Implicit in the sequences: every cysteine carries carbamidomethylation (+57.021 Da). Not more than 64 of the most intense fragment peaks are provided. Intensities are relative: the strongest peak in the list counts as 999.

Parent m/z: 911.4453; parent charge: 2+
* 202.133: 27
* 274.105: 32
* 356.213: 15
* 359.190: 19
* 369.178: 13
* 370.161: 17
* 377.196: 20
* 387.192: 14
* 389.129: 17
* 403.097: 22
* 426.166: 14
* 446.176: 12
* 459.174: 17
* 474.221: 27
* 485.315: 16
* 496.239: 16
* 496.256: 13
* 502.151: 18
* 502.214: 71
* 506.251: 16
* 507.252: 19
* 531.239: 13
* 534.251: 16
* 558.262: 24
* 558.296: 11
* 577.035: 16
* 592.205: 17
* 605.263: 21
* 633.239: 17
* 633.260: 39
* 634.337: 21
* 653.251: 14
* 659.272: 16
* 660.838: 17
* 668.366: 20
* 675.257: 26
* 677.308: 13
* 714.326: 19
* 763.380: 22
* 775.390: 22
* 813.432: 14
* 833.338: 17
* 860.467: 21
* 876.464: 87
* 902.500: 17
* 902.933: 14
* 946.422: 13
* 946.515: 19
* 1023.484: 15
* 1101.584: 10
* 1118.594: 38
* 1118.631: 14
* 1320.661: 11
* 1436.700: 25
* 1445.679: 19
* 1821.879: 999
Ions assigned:
- 377.20: y3 +TEK
- 506.25: y4 +E
- 634.34: y5 +K
- 763.38: y6 +E
- 876.46: y7 +L
- 1118.59: y9 +EI
- 1320.66: y11 +MA
- 660.84: y11^2+
- 274.11: b3 +SAD
- 387.19: b4 +I
- 502.21: b5 +D
- 633.26: b6 +M
- 833.34: b8 +AE
- 946.42: b9 +I
- 1445.68: b13
- 359.19: y3-H2O
- 1101.58: y9-NH3
- 369.18: b4-H2O
- 714.33: b13-H2O^2+
- 474.22: a5
- 605.26: a6
- 902.93: parent-NH3^2+
- 1821.88: parent
Likeliest peptide: SADIDMAEILEKETEK
Certainty: confident
Other candidates: -
Mods: none
Formula: C76H128N18O31S
Calculated monoisotopic mass: 1820.8714 Da
Mass error: +2.6 ppm
Share of listed intensity explained: 73%
Backbone bonds with an ion: 11 of 15
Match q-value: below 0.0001
Protein's organism: Brucella abortus

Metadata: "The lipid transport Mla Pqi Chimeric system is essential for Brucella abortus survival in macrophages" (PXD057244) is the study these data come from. Sample source (organism): Brucella abortus. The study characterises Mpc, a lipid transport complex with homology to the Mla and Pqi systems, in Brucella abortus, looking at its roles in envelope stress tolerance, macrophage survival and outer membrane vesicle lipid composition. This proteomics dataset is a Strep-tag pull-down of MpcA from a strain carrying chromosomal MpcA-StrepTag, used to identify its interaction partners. Conditions of this sample: material: cell lysate; extract: Strep-tag affinity pull-down of MpcA (MagStrep XT beads). Enzyme used for proteolysis: trypsin. For these measurements the instrument was timsTOF Pro.